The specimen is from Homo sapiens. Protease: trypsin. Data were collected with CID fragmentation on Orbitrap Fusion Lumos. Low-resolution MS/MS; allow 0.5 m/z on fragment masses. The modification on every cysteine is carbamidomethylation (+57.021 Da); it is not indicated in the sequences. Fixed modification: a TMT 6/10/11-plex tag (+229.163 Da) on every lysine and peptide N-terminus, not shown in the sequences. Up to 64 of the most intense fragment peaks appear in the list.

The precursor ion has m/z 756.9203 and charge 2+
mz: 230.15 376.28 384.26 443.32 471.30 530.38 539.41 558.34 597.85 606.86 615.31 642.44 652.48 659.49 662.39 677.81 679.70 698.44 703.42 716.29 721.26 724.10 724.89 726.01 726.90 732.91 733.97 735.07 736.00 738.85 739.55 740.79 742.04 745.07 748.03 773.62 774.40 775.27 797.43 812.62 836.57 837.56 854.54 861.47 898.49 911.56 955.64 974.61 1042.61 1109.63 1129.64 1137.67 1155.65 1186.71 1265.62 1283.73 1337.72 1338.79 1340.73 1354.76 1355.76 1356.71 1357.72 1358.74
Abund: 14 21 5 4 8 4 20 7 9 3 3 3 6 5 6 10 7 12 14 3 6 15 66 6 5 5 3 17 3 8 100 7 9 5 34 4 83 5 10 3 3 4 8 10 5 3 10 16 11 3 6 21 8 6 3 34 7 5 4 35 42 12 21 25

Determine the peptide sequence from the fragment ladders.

At charge 2+, a precursor m/z of 756.9203 gives a neutral mass of 1511.826 Da.

y ions, from the C-terminus, starting at water plus a proton (19.018):
y1 376.28: +357.26 = K(+229.16)
y2 539.41: +163.13 = Y
y3 652.48: +113.07 = L/I
y4 739.55: +87.07 = S
y5 854.54: +114.99 = D
y6 955.64: +101.10 = T
y7 1042.61: +86.97 = S
y8 1129.64: +87.03 = S
y9 1186.71: +57.07 = G
From the final y ion to the whole peptide (MH+): 326.12 = P with the terminal +229.16

The b series goes from the N-terminus, and its starting value is a proton (1.007):
b2 384.26: +383.25 = possibly G + P, after taking off the terminal +229.16 (order not shown)
b3 471.30: +87.04 = S
b4 558.34: +87.04 = S
b5 659.49: +101.15 = T
b6 774.40: +114.91 = D
b7 861.47: +87.07 = S
b8 974.61: +113.14 = L/I
b9 1137.67: +163.06 = Y
Delta (MH+ - H2O - last b): 357.15 = K(+229.16)

The peptide in the match is PGSSTDSLYK, at 1511.824 Da by calculation. Telling L from I takes more than these masses.

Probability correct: 99%
Ions assigned: 376.28 y1 | 384.26 b2 | 443.32 a3 | 471.30 b3 | 530.38 a4 | 539.41 y2 | 558.34 b4 | 652.48 y3 | 659.49 b5 | 739.55 y4 | 748.03 prec-H2O^2 | 774.40 b6 | 775.27 b6 M+1 | 836.57 y5-H2O | 837.56 y5-NH3 | 854.54 y5 | 861.47 b7 | 955.64 y6 | 974.61 b8 | 1042.61 y7 | 1109.63 a9 | 1129.64 y8 | 1137.67 b9 | 1186.71 y9